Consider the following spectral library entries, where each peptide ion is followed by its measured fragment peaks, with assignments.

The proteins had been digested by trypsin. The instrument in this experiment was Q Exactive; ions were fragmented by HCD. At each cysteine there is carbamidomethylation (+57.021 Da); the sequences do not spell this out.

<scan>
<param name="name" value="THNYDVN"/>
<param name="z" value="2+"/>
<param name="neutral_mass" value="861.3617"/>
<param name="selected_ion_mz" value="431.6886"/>
<peak_mz>110.071 115.087 120.403 129.102 130.086 133.061 135.239 136.075 137.791 143.081 147.113 154.086 171.113 173.091 178.053 195.087 210.025 218.150 230.078 234.146 234.187 239.114 244.129 258.160 273.766 312.040 313.041 314.036 319.701 320.708 328.891 353.157 413.876 414.229 417.833 434.674 488.225 516.215 631.246 632.374</peak_mz>
<intensity>33 17 7 46 15 100 7 26 7 12 27 9 19 8 41 10 26 12 7 11 8 52 23 19 7 19 27 27 8 8 8 25 20 14 8 7 8 10 47 11</intensity>
<label>"immonium H" "" "" "" "" "y1" "" "immonium Y" "" "" "" "" "" "" "" "" "" "" "" "" "" "b2" "" "" "" "" "" "" "" "" "" "b3" "" "" "" "" "a4" "b4" "b5" ""</label>
</scan>
How sure: very likely, 95%